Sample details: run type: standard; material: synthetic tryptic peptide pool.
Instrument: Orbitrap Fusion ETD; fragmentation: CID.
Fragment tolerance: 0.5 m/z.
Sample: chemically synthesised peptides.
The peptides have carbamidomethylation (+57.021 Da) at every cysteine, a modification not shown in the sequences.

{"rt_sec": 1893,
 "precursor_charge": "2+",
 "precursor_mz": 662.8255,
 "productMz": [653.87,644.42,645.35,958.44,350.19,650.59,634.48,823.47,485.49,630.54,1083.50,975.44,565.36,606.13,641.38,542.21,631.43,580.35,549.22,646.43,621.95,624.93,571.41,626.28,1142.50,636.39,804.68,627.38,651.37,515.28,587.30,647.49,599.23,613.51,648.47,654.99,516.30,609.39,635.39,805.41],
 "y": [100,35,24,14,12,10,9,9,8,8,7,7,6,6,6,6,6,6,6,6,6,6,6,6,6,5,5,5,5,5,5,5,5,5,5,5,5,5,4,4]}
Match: QILM[Oxidation]EEKSPSF
Confidence: 99%
PTMs: oxidation on M4
Theoretical neutral mass: 1323.6381 Da
Explained intensity: 42%
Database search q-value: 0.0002
Cleavage: one end was not made by the enzyme
Stretches of unproven order: Q1-I2, L3-M4, K7-S8, P9-F11
Annotated peaks: y3 350.19, y5 565.36, precursor-H2O^2 653.87, y7-H2O 805.41, y7 823.47, b8-NH3 958.44, b8 975.44, y9 1083.50, b10-NH3 1142.50